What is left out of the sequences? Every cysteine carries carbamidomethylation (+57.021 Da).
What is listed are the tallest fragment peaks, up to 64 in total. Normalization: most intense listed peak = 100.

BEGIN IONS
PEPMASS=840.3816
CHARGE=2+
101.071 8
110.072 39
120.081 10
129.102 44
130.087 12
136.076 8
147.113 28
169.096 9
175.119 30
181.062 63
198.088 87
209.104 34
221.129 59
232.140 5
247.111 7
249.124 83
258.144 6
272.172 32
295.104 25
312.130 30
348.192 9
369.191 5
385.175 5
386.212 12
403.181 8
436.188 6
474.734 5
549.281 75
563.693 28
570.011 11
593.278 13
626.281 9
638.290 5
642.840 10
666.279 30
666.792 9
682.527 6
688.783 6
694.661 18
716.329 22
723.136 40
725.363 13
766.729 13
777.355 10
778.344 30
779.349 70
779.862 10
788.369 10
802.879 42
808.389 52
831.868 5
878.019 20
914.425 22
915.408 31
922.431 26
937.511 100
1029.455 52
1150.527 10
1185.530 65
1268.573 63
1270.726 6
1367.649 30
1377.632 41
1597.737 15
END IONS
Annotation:
imm(H)	110.07
imm(F)	120.08
imm(Y)	136.08
y1	175.12
a2	221.13
b2	249.12
y2	272.17
b3	348.19
y3-NH3	369.19
y3	386.21
y4	549.28
y10++	593.28
y11++	666.79
y12++	716.33
y6	778.34
precursor-CH4SO++	808.39
precursor-NH3++	831.87
y7	915.41
y8	1029.46
y10	1185.53
y11-CH4SO	1268.57
y12-CH4SO	1367.65
Assignment: TFVM[+15.9949]GVNHNDYNPR - secure
PTMs: oxidation on M4
Elemental formula: C72H106N22O23S
Error: -2.1 ppm
Backbone bonds with an ion: 10 of 13
Measured neutral mass: 1678.749 Da

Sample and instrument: In terms of species, the sample is from Trypanosoma brucei. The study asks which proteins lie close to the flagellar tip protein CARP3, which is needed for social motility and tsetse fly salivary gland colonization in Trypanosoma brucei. Sample details: material: cells; time: bloodstream form. Protein cleavage by trypsin. Instrument used: Q Exactive. The software merged each recognised isotope cluster into one peak at charge 1.